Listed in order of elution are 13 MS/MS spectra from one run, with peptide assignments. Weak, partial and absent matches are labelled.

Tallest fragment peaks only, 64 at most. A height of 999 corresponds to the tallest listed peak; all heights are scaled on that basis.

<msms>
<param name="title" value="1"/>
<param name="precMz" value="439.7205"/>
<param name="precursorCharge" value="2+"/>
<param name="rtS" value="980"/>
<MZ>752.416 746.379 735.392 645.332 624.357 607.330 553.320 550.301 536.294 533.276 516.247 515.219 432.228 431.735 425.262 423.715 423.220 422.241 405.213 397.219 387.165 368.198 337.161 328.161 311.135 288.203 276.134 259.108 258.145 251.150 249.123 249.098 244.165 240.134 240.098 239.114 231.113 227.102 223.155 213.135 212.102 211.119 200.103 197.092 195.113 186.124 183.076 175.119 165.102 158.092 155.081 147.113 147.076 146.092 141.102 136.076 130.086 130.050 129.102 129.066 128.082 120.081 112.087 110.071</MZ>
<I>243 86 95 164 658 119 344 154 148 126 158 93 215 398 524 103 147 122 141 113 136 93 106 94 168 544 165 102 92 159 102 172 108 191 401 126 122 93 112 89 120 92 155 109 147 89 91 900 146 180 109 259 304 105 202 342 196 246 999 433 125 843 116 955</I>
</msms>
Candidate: KEFQQAQ 60% / something unlisted 40%
Assignments: 120.081 = imm F; 129.066 = y1-H2O; 130.050 = y1-NH3; 147.076 = y1; 200.103 = y2-H2O; 240.134 = b2-H2O; 258.145 = b2; 328.161 = y3-H2O; 405.213 = b3; 516.247 = b4-NH3; 533.276 = b4

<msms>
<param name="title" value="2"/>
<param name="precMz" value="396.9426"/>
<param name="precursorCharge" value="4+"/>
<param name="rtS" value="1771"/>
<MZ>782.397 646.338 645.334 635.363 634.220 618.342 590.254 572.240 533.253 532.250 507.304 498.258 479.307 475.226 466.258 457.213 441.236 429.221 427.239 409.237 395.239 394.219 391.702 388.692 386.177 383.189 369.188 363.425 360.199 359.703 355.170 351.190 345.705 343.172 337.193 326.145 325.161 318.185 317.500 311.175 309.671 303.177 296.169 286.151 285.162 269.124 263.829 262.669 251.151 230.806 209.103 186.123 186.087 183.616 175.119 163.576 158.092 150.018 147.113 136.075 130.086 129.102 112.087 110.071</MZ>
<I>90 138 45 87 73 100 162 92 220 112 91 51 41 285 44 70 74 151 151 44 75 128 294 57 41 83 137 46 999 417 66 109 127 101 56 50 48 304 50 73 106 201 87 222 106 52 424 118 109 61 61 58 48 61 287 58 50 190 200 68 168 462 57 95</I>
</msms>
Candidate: GKAHIQM[Oxidation]VNDN[Deamidated]GQR 90%
Formula: C63H105N23O23S; Stretches of unproven order: G1-K2, A3-H4
Assignments: 110.071 = imm H; 112.087 = imm R-NH3; 158.092 = y1-NH3; 175.119 = y1; 186.087 = internal GQ; 186.123 = b2; 209.103 = internal AH; 251.151 = internal HI; 286.151 = y2-NH3; 303.177 = y2; 309.671 = b6-NH3 2+; 318.185 = b6 2+; 343.172 = y3-NH3; 360.199 = y3; 383.189 = b7-NH3 2+; 391.702 = b7 2+; 394.219 = b4; 441.236 = b8 2+; 457.213 = y4-H2O; 475.226 = y4; 479.307 = a5; 498.258 = b9 2+; 507.304 = b5; 572.240 = y5-H2O; 590.254 = y5; 635.363 = b6; 782.397 = b7

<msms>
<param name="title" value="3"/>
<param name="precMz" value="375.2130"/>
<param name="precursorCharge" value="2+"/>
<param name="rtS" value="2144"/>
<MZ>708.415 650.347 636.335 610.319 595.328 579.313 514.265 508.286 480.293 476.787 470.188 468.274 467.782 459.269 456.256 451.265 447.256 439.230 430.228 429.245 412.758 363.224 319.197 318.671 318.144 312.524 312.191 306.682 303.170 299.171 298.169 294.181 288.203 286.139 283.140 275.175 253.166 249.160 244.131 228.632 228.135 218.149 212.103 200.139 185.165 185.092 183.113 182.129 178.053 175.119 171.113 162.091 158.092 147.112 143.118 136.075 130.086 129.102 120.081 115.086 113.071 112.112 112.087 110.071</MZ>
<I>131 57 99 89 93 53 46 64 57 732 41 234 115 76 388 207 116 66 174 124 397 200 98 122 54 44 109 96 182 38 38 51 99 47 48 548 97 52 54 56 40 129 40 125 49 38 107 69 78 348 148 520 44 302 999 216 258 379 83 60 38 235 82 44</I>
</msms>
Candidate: VADVFAK 50% / something unlisted 50%
Assignments: 120.081 = imm F; 129.102 = y1-H2O; 130.086 = y1-NH3; 143.118 = a2; 147.112 = y1; 171.113 = b2; 200.139 = y2-H2O; 218.149 = y2; 286.139 = b3; 447.256 = y4-NH3; 514.265 = b5-H2O; 579.313 = y5; 650.347 = y6

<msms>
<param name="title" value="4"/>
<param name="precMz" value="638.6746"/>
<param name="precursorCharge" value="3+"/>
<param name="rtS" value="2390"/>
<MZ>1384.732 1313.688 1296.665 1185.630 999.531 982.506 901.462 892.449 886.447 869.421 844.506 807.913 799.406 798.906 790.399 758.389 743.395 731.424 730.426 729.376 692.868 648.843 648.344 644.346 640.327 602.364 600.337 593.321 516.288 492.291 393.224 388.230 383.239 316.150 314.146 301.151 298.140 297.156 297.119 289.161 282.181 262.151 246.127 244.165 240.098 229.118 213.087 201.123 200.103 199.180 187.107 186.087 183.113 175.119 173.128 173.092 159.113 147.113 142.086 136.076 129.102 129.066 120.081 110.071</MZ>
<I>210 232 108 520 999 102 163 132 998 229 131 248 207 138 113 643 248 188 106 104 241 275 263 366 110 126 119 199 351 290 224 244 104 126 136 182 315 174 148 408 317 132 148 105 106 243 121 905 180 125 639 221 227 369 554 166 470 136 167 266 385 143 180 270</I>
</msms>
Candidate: ISVETAQK[Carboxymethyl]LQNQQVNR 75% / something unlisted 25%
Assignments: 159.113 = internal SV-CO; 173.092 = internal TA; 173.128 = a2; 175.119 = y1; 183.113 = b2-H2O; 187.107 = internal SV; 200.103 = internal AQ; 201.123 = b2; 229.118 = internal VE; 282.181 = b3-H2O; 289.161 = y2; 298.140 = internal SVE-H2O; 301.151 = internal TAQ; 316.150 = internal SVE; 388.230 = y3; 516.288 = y4; 593.321 = y9 2+; 644.346 = y5; 692.868 = y11 2+; 729.376 = b7; 743.395 = y12 2+; 758.389 = y6; 798.906 = y13-H2O 2+; 799.406 = y13-NH3 2+; 807.913 = y13 2+; 869.421 = y7-NH3; 886.447 = y7; 892.449 = y15-NH3 2+; 982.506 = y8-NH3; 999.531 = y8; 1185.630 = y9; 1296.665 = y10-NH3; 1313.688 = y10; 1384.732 = y11

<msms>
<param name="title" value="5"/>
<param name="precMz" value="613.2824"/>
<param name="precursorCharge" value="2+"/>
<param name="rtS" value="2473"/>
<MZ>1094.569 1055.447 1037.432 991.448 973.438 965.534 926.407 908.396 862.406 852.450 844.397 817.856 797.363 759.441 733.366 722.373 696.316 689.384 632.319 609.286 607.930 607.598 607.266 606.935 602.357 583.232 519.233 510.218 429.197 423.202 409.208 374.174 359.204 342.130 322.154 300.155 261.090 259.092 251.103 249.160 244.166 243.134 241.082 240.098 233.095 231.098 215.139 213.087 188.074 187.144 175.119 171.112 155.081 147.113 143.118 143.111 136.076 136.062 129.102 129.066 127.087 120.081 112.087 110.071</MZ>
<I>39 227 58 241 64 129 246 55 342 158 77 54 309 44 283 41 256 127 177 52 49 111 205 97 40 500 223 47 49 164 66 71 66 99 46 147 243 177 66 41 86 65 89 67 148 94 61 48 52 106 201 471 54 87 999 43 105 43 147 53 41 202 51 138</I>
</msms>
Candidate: GLEETLC[Carbamidomethyl]TM[Oxidation]R 99%
Formula: C48H84N14O19S2; Stretches of unproven order: G1-L2
Assignments: 112.087 = imm R-NH3; 143.118 = a2; 171.112 = b2; 175.119 = y1; 187.144 = internal TL-CO; 213.087 = internal ET-H2O; 215.139 = internal TL; 231.098 = internal ET; 241.082 = internal EE-H2O; 243.134 = internal LE; 259.092 = internal EE; 300.155 = b3; 322.154 = y2; 359.204 = y3-CH4SO; 423.202 = y3; 429.197 = b4; 519.233 = y4-CH4SO; 583.232 = y4; 632.319 = y5-CH4SO; 696.316 = y5; 733.366 = y6-CH4SO; 797.363 = y6; 862.406 = y7-CH4SO; 908.396 = y7-H2O; 926.407 = y7; 991.448 = y8-CH4SO; 1037.432 = y8-H2O; 1055.447 = y8

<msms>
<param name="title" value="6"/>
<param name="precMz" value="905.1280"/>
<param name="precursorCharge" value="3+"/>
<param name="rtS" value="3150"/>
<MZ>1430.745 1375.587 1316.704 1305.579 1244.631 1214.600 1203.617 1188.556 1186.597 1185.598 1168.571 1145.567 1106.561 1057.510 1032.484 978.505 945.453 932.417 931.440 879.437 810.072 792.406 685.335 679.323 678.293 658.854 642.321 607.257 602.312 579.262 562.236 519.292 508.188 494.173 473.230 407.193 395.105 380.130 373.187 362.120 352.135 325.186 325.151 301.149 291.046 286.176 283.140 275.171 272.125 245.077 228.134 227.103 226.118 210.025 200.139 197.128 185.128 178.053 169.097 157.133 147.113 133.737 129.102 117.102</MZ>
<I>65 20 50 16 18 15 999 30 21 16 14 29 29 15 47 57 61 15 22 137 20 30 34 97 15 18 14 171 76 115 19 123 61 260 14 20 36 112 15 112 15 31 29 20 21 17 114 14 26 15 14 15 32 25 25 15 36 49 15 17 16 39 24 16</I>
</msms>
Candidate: IATPVNWKPDEPVVISPAVSDEEAK + a sodium ion in place of a proton (+21.982 Da) (site open) 40% / something unlisted 60%
Assignments: 129.102 = y1-H2O; 147.113 = y1; 157.133 = a2; 185.128 = b2; 200.139 = y2-H2O; 286.176 = b3; 473.230 = y9 2+; 678.293 = y6; 810.072 = y22 3+; 945.453 = y9; 1032.484 = y10; 1145.567 = y11; 1214.600 = y22 2+; 1244.631 = y12

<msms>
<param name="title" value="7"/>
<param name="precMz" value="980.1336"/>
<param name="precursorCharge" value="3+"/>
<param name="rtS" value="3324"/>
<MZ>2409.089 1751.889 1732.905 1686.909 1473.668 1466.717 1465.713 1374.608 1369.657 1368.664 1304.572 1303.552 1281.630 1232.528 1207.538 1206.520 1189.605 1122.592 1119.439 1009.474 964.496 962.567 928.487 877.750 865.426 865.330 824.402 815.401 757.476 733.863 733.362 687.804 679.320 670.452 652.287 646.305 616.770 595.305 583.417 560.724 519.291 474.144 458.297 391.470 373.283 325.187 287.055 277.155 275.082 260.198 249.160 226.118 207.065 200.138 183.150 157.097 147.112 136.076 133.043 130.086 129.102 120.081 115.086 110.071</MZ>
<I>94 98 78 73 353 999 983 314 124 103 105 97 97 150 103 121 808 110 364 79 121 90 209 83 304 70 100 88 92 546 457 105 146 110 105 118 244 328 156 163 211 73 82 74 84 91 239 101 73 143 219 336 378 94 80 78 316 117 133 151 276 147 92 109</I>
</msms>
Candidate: KSDESVENDDLAAVPSC[Carbamidomethyl]C[Carbamidomethyl]GFSSPLLIK 99%
Formula: C124H200N32O46S2; Stretches of unproven order: K1-V6, E7-D10, C17-F20, P23-L24
Assignments: 120.081 = imm F; 129.102 = y1-H2O; 130.086 = y1-NH3; 133.043 = imm C(cam); 147.112 = y1; 260.198 = y2; 373.283 = y3; 474.144 = internal ENDD; 583.417 = y5; 616.770 = b11 2+; 646.305 = b6; 652.287 = b12 2+; 670.452 = y6; 687.804 = b13 2+; 733.362 = y13 2+; 733.863 = y13 2+ isotope; 757.476 = y7; 1119.439 = b10; 1232.528 = b11; 1281.630 = y11; 1303.552 = b12; 1368.664 = y12; 1369.657 = y12 isotope; 1374.608 = b13; 1465.713 = y13; 1466.717 = y13 isotope; 1473.668 = b14

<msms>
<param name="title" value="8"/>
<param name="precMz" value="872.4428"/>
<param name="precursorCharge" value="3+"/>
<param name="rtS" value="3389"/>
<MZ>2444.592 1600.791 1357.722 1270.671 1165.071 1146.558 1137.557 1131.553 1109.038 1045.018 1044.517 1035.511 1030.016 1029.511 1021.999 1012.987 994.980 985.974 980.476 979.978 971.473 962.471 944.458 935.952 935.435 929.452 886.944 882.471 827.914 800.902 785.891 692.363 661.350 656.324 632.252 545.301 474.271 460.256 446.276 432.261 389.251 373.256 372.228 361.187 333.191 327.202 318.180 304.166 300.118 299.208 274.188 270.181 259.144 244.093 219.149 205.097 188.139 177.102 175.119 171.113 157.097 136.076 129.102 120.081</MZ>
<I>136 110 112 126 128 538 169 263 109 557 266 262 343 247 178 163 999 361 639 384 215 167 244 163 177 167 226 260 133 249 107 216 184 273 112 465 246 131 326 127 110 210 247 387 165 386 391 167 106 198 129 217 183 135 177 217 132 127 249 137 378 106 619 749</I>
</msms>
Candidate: no reliable match

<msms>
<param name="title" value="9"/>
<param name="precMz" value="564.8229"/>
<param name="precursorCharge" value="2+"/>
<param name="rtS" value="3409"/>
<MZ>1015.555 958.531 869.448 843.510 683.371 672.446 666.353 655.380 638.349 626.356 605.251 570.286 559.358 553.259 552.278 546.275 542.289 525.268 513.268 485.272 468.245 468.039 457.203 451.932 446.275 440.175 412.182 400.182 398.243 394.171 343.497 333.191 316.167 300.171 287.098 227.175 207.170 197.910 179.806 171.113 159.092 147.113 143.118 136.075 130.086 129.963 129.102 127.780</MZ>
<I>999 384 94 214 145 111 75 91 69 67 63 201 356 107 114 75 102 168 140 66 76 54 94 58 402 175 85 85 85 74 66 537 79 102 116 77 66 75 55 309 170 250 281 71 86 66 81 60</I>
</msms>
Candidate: LGN[Deamidated]GNILIWK 99%
Formula: C53H85N13O14; Stretches of unproven order: G4-N5
Assignments: 129.102 = y1-H2O; 130.086 = y1-NH3; 143.118 = a2; 147.113 = y1; 159.092 = imm W; 171.113 = b2; 227.175 = internal IL; 287.098 = internal N[Deamidated]GN; 300.171 = internal IW; 316.167 = y2-NH3; 333.191 = y2; 400.182 = internal N[Deamidated]GNI; 440.175 = b5-NH3; 446.275 = y3; 457.203 = b5; 542.289 = a6; 552.278 = b6-H2O; 553.259 = b6-NH3; 559.358 = y4; 570.286 = b6; 655.380 = a7; 672.446 = y5; 683.371 = b7; 843.510 = y7; 958.531 = y8; 1015.555 = y9

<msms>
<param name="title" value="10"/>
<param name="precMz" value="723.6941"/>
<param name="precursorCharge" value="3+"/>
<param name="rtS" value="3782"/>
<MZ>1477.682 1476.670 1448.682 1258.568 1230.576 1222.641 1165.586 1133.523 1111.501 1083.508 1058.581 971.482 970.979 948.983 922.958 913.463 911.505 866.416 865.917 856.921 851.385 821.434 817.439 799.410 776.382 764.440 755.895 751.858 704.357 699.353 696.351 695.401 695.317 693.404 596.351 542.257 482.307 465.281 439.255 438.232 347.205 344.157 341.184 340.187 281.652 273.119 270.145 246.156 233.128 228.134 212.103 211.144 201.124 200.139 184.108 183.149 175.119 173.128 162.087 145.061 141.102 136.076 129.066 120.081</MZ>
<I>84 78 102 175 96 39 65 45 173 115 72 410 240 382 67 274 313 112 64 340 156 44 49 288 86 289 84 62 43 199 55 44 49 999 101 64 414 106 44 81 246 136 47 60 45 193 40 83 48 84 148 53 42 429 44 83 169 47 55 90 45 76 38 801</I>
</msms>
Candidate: none found

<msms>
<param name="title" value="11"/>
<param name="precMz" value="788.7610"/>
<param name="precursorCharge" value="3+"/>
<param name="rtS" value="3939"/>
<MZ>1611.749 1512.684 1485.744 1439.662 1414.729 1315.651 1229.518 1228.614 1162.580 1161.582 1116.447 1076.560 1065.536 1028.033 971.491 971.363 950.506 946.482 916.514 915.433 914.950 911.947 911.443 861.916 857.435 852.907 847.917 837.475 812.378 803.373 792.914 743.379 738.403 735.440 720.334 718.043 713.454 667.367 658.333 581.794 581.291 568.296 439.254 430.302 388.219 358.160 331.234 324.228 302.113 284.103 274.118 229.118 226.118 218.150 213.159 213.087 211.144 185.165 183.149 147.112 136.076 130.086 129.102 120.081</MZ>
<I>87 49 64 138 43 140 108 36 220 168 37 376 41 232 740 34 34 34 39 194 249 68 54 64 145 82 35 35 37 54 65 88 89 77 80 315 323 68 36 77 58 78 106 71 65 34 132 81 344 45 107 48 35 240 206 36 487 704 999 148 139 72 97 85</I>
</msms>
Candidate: LVPILDEVAVSYQSDPSVVIAK plus a sodium ion in place of a proton (+21.982 Da), site not determined 90%
Assignments: 129.102 = y1-H2O; 130.086 = y1-NH3; 136.076 = imm Y; 147.112 = y1; 183.149 = internal PI-CO; 185.165 = a2; 211.144 = internal PI; 213.159 = b2; 218.150 = y2; 229.118 = internal LD; 324.228 = internal PIL; 331.234 = y3; 358.160 = internal LDE; 430.302 = y4; 439.254 = internal PILD; 568.296 = internal PILDE; 658.333 = y12 2+; 667.367 = internal PILDEV; 713.454 = y7; 718.043 = y20 3+; 743.379 = y14 2+; 792.914 = y15 2+; 857.435 = y16 2+; 914.950 = y17 2+; 971.491 = y18 2+; 1028.033 = y19 2+; 1076.560 = y20 2+; 1228.614 = y11; 1315.651 = y12; 1414.729 = y13; 1485.744 = y14

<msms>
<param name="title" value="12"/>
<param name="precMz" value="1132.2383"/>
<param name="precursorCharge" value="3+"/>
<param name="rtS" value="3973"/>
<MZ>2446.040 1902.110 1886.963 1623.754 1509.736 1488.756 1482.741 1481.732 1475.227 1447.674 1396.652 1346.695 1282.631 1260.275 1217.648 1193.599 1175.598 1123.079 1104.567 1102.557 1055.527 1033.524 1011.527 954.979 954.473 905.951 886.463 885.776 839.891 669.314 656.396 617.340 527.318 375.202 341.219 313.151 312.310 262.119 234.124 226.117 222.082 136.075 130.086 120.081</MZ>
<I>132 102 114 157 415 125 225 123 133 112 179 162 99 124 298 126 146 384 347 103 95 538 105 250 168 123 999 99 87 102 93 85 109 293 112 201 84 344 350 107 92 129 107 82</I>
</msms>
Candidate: NFLAGSQDNVISQIPSQVQELAFPGSAQAVEK with a sodium ion in place of a proton (+21.982 Da) (unlocalised) 40% / something unlisted 60%
Assignments: 120.081 = imm F; 130.086 = y1-NH3; 234.124 = a2; 262.119 = b2; 313.151 = internal PSQ; 375.202 = b3; 886.463 = y9; 1033.524 = y10; 1104.567 = y11; 1217.648 = y12; 1346.695 = y13; 1396.652 = b13; 1475.227 = y28 2+; 1481.732 = a14; 1509.736 = b14

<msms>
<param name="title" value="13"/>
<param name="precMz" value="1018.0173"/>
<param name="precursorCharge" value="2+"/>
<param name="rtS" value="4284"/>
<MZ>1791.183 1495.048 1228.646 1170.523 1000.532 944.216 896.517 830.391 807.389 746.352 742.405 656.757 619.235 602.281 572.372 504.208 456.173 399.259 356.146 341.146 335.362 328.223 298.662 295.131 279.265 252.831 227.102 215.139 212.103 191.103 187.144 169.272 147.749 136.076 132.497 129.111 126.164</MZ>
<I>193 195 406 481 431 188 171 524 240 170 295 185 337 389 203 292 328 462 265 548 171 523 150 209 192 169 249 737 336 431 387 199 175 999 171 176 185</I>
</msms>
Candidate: TLLAPEEFVLDPNEYITA 90%
Formula: C94H143N19O31; Stretches of unproven order: T1-L2, P5-V9, L10-D11, P12-I16, T17-A18
Assignments: 136.076 = imm Y; 187.144 = a2; 191.103 = y2; 215.139 = b2; 328.223 = b3; 341.146 = internal PNE; 356.146 = internal PEE; 399.259 = b4; 456.173 = internal DPNE; 504.208 = internal PNEY; 602.281 = internal PEEFV; 807.389 = y7; 1000.532 = b9; 1228.646 = b11

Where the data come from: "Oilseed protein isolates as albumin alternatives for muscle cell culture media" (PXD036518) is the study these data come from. The study tests bulk oilseed protein isolates from rapeseed, cottonseed and soybean as cheap replacements for recombinant albumin in serum-free media for bovine muscle stem cells. The isolates were characterized by shotgun proteomics to relate their protein composition to their function in culture. Sample details: organism: Brassica napus; material: rapeseed protein isolate; extract: alkaline extraction, acid precipitation, soluble at pH 7.2, ultrafiltration 3 kDa. The proteins were cleaved with trypsin. Spectra were recorded on Orbitrap Exploris 480 using HCD fragmentation.